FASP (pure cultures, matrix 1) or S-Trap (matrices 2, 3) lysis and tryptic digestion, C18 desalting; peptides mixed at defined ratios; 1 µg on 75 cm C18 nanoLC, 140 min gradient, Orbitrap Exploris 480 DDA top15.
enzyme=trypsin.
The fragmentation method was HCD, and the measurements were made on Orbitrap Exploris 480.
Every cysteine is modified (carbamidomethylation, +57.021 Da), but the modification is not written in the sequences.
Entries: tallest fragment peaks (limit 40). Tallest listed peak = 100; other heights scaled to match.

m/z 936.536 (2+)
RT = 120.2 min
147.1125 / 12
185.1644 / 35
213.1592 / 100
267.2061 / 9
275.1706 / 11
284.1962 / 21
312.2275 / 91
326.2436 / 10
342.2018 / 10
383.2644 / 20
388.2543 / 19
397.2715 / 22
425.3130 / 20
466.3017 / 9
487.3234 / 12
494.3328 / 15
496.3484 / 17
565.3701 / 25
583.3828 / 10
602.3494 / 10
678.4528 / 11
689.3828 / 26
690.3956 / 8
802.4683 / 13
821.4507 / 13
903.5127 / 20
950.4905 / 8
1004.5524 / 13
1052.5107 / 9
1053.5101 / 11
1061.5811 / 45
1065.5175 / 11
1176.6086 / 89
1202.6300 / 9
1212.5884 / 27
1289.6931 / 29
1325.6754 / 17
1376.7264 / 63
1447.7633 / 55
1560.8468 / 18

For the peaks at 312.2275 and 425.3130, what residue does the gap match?
The gap equals 113.0855 and corresponds to leucine or isoleucine (L/I), which has a residue mass of 113.0841.

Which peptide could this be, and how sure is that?
VLVIASIDGTTLSDVLQK (0.99)

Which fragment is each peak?
147.1125 (y1) | 185.1644 (a2) | 213.1592 (b2) | 275.1706 (y2) | 284.1962 (int VIA) | 312.2275 (b3) | 326.2436 (int LVI) | 388.2543 (y3) | 425.3130 (b4) | 487.3234 (y4) | 496.3484 (b5) | 565.3701 (b6-H2O) | 583.3828 (b6) | 602.3494 (y5) | 678.4528 (b7-H2O) | 689.3828 (y6) | 802.4683 (y7) | 821.4507 (y16-H2O++) | 903.5127 (y8) | 1004.5524 (y9) | 1061.5811 (y10) | 1176.6086 (y11) | 1289.6931 (y12) | 1376.7264 (y13) | 1447.7633 (y14) | 1560.8468 (y15)

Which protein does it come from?
Solute-binding component of ABC transporter (RL3617, Q1MD71, Rhizobium johnstonii), residues 86 to 103 (shared; other genes: 6).